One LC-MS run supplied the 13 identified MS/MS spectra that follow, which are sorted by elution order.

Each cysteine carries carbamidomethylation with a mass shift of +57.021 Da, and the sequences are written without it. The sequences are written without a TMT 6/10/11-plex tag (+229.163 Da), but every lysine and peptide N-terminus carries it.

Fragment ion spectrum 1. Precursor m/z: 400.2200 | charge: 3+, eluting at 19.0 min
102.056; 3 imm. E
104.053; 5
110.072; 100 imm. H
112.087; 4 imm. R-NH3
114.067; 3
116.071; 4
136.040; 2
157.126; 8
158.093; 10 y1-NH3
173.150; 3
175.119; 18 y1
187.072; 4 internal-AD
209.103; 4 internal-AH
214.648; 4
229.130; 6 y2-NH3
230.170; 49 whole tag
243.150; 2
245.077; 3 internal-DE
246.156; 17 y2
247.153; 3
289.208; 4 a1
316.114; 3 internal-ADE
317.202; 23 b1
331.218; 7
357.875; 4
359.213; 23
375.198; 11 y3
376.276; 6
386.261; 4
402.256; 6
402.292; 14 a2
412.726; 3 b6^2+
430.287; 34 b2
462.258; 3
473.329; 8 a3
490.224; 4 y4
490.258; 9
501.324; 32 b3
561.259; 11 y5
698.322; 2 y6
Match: SLAHADEAR 99%
Share of listed intensity explained: 79% | Cleavages seen: 8 of 8 | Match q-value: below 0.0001 | Protein: Unconventional myosin-XVIIIa (Myo18a, Q9JMH9) | Protein's organism: Mus musculus

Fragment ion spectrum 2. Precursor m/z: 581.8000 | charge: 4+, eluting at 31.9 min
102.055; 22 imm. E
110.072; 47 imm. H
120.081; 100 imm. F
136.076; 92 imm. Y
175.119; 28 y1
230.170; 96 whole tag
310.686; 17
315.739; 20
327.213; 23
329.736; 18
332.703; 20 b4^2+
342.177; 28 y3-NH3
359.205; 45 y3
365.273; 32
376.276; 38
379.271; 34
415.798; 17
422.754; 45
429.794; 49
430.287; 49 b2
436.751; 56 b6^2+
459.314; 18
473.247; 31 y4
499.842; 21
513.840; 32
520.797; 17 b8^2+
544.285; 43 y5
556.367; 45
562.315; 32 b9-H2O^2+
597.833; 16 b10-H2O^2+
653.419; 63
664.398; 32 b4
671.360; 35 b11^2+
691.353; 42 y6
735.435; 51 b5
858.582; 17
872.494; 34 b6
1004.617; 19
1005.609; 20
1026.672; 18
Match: TVPHAHPATAEYEFANPSR 99%
Share of listed intensity explained: 63% | Cleavages seen: 11 of 18 | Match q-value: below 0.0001 | Protein: Heat shock protein beta-2 (Hspb2, Q99PR8) | Protein's organism: Mus musculus

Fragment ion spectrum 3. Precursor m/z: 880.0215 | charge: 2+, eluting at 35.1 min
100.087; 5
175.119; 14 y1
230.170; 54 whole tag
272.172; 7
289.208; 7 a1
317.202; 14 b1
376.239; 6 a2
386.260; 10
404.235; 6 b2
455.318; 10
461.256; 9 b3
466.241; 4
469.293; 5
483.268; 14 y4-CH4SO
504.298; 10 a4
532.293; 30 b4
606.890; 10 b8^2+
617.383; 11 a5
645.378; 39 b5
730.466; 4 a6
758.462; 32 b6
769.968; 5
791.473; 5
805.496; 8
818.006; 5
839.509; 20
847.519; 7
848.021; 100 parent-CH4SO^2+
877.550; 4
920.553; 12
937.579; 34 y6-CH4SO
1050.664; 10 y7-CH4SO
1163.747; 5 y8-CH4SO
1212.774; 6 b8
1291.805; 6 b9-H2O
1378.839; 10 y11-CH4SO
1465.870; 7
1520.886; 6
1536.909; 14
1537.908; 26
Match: SSGALLPKPQM[Oxidation]R 99%
Share of listed intensity explained: 73% | Cleavages seen: 8 of 11 | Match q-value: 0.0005 | Protein: Cytochrome c oxidase subunit 6C (Cox6c, Q9CPQ1) | Protein's organism: Mus musculus

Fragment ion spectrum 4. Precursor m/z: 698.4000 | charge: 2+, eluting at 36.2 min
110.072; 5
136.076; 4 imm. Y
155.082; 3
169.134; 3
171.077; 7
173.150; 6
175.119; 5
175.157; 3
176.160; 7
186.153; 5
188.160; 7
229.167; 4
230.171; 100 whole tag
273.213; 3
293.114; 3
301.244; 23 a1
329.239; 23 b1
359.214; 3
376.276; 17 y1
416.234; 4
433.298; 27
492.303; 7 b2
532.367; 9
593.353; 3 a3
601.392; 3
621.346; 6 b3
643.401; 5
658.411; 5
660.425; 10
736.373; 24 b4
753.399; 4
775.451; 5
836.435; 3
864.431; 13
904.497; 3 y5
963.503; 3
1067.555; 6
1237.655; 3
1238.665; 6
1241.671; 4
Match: VYEDRQK 90%
Share of listed intensity explained: 55% | Cleavages seen: 5 of 6 | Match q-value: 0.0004 | Protein: Palmdelphin (Palmd, Q9JHU2) | Protein's organism: Mus musculus

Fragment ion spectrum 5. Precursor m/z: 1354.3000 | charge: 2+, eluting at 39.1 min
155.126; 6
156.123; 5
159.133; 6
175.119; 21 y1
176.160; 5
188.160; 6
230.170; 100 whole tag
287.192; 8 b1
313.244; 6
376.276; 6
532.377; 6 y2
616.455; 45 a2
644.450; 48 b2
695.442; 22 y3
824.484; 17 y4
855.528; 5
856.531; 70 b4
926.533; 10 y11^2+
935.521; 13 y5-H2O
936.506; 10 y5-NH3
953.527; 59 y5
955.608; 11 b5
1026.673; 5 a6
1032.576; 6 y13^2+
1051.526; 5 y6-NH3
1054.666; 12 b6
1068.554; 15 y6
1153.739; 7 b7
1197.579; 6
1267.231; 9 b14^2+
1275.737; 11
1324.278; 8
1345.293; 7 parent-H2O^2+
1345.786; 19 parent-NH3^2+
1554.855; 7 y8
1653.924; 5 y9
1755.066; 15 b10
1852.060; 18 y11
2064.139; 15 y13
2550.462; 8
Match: GKPDVVVKEDEEYKR 99%
Share of listed intensity explained: 88% | Cleavages seen: 12 of 14 | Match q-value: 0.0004 | Protein: Acetyl-CoA acetyltransferase, mitochondrial (Acat1, Q8QZT1) | Protein's organism: Mus musculus

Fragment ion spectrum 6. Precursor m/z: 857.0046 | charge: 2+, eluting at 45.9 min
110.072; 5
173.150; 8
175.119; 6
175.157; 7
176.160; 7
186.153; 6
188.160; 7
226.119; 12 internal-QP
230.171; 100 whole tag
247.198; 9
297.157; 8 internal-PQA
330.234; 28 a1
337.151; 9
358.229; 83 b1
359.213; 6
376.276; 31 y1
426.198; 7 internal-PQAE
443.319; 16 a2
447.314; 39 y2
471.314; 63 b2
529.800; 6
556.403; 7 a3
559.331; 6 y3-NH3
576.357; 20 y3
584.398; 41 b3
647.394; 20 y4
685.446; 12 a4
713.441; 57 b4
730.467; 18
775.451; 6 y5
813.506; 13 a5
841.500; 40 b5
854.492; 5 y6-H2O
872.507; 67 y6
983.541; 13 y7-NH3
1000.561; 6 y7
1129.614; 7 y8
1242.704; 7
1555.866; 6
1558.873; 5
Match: QLLEQPQAEAK 99%
Share of listed intensity explained: 86% | Cleavages seen: 10 of 10 | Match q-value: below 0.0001 | Protein: Dystrophin (Dmd, P11531) | Protein's organism: Mus musculus

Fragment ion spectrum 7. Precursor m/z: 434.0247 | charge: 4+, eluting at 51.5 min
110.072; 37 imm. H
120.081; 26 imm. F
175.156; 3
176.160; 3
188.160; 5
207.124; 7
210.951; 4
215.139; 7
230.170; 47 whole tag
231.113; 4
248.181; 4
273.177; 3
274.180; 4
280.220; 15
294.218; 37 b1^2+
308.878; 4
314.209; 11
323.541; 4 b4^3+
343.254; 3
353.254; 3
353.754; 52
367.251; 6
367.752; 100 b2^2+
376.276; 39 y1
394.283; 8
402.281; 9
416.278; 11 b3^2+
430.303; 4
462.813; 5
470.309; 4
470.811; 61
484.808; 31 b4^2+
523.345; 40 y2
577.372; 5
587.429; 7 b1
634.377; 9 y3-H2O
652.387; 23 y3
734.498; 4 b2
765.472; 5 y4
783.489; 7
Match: KFPHLEFK 99%
Share of listed intensity explained: 64% | Cleavages seen: 7 of 7 | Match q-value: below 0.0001 | Protein: Porphobilinogen deaminase (Hmbs, P22907) | Protein's organism: Mus musculus

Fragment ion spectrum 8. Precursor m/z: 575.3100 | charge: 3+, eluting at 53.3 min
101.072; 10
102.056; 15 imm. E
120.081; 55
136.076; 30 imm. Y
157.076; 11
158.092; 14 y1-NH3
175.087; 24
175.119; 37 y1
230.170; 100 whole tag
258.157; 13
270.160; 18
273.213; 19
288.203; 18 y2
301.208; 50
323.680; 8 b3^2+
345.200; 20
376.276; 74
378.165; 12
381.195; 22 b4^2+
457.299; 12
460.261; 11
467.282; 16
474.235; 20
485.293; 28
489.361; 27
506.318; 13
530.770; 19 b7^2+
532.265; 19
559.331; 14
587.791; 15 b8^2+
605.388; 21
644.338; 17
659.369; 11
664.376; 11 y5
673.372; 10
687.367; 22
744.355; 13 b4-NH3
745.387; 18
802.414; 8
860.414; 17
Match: RMEDALDNYVIR 90%
Share of listed intensity explained: 34% | Cleavages seen: 6 of 11 | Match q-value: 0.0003 | Protein: Propionyl-CoA carboxylase alpha chain, mitochondrial (Pcca, Q91ZA3) | Protein's organism: Mus musculus

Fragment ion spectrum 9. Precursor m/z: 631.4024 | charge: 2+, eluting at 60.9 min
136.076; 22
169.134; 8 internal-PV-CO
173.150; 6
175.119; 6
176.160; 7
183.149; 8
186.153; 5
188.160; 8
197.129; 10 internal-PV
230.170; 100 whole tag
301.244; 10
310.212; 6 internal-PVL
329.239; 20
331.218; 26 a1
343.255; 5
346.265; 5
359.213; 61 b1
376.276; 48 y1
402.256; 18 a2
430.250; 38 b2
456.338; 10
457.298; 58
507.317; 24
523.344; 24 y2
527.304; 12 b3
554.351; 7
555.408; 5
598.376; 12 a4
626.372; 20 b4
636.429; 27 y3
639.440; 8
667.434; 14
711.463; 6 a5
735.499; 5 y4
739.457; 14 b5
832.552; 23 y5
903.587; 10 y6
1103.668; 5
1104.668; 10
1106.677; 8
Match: EAPVLFK 99%
Share of listed intensity explained: 65% | Cleavages seen: 6 of 6 | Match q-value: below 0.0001 | Protein: Obscurin (Obscn, A2AAJ9) | Protein's organism: Mus musculus

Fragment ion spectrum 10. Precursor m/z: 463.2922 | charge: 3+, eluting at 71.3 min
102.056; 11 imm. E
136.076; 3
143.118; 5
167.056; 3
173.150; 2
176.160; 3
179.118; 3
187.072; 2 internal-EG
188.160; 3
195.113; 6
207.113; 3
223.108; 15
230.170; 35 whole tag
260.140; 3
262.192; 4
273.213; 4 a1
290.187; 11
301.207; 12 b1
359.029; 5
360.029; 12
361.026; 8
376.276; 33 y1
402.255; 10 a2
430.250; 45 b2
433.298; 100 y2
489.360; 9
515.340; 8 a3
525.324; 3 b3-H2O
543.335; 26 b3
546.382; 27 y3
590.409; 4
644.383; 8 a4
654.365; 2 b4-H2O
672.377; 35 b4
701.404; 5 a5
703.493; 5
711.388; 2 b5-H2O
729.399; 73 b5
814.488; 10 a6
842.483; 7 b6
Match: AELEGLLGK 99%
Share of listed intensity explained: 81% | Cleavages seen: 8 of 8 | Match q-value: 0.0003 | Protein: NAD(P)H pyrophosphatase NUDT13, mitochondrial (Nudt13, Q8JZU0) | Protein's organism: Mus musculus

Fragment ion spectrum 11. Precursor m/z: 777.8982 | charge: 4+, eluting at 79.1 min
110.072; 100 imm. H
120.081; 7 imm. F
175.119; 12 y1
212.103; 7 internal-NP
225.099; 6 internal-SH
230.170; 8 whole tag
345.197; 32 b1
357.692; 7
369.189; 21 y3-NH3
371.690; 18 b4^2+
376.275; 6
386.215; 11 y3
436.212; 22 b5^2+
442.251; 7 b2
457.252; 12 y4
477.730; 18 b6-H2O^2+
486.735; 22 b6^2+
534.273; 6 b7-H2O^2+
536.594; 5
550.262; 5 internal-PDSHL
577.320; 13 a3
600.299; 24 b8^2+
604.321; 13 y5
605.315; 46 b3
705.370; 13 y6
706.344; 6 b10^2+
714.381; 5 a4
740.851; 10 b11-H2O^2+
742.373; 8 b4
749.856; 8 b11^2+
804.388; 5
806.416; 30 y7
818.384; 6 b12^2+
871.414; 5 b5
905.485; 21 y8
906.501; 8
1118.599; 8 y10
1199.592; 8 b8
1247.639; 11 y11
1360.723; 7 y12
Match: DPYHETLNPDSHLIENVVTTFAPNR 99%
Share of listed intensity explained: 95% | Cleavages seen: 20 of 24 | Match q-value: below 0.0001 | Protein: Laminin subunit beta-1 (Lamb1, P02469) | Protein's organism: Mus musculus

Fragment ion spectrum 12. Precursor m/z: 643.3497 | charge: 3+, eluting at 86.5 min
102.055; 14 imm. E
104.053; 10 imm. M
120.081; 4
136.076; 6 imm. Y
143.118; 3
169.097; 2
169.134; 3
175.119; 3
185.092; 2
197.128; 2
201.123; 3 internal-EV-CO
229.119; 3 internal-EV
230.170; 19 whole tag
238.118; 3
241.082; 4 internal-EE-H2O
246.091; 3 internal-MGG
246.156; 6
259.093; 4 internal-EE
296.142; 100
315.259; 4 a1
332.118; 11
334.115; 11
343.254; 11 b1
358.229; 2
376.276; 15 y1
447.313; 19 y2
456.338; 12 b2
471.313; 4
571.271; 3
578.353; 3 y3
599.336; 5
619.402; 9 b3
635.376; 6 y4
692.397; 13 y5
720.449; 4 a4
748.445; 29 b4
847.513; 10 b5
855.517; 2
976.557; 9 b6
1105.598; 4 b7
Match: LIYEVEEMGGMAK 99%
Share of listed intensity explained: 56% | Cleavages seen: 12 of 12 | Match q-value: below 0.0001 | Protein: Methylmalonyl-CoA mutase, mitochondrial (Mmut, P16332) | Protein's organism: Mus musculus

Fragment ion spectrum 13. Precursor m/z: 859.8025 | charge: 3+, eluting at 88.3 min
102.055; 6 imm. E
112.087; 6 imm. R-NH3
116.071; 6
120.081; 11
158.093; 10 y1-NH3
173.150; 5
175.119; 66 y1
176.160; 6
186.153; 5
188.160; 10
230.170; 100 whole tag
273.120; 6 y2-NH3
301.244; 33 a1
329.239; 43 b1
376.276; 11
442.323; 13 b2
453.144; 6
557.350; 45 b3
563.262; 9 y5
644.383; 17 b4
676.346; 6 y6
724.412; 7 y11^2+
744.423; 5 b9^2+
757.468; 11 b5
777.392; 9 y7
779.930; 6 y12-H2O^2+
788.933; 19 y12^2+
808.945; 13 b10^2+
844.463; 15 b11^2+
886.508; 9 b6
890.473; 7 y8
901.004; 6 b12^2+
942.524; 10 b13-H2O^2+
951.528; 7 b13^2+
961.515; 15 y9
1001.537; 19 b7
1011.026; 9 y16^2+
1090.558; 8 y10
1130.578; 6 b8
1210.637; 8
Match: VIDSLEDEKEALTLAMADR 99%
Share of listed intensity explained: 89% | Cleavages seen: 15 of 18 | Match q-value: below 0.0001 | Protein: Synemin (Synm, Q70IV5) | Protein's organism: Mus musculus

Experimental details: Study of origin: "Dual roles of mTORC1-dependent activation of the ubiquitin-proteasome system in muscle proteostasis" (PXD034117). The biological material was derived from Mus musculus. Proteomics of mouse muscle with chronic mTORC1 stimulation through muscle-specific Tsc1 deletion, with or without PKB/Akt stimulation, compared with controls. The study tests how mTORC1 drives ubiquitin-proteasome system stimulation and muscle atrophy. Sample conditions: material: skeletal muscle. The protease used was trypsin. Measurements were performed with Q Exactive HF as the instrument.